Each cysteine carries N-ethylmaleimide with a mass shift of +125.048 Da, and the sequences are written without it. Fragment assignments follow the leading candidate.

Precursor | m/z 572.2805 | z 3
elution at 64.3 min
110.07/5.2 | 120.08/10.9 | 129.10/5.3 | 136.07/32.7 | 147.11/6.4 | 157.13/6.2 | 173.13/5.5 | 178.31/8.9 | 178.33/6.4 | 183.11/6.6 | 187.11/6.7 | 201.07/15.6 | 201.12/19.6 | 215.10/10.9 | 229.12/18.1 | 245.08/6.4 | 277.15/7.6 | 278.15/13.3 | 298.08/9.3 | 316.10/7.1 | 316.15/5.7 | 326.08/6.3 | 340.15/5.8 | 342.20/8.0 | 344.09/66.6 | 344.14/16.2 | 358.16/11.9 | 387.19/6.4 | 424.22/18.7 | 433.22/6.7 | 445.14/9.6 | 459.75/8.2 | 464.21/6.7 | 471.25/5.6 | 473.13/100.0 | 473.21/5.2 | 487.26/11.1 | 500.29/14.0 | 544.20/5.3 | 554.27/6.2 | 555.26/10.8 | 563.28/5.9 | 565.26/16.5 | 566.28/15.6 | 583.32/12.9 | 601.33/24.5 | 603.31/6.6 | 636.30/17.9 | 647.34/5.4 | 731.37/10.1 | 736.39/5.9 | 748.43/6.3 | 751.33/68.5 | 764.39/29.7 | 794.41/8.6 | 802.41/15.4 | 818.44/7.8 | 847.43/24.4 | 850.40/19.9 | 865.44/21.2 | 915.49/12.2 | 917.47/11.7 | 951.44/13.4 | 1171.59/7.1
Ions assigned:
147.11  y1 +K
278.15  y2 +M
464.21  y4 +GE
565.26  y5 +T
636.30  y6 +A
751.33  y7 +D
850.40  y8 +V
951.44  y9 +T
387.19  b3 +RTE
500.29  b4 +I
601.33  b5 +T
764.39  b6 +Y
865.44  b7 +T
433.22  b7^2+
129.10  y1-18
583.32  b5-18
847.43  b7-18
424.22  b7-18^2+
736.39  a6
566.28  p-18^3+
173.13  internal TV-28
183.11  internal TV-18
187.11  internal VD-28
201.12  internal TV
215.10  internal VD
316.15  internal TVD
136.07  imm. Y
Likeliest peptide: RTEITYTVDATGEMK
How sure: 99%
Modified residues: none; Error: -2.7 ppm; Matched intensity: 48%; Bond coverage: 11 of 14; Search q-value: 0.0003; Observed mass: 1713.820 Da

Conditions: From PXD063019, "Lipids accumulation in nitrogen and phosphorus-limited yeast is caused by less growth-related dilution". The study's record names Yarrowia lipolytica and Rhodotorula toruloides. Experimental condition: strain: IFO0880; material: cells; method: label-free data-dependent acquisition, Orbitrap Fusion Lumos. enzyme=trypsin. Fragmentation was carried out by HCD.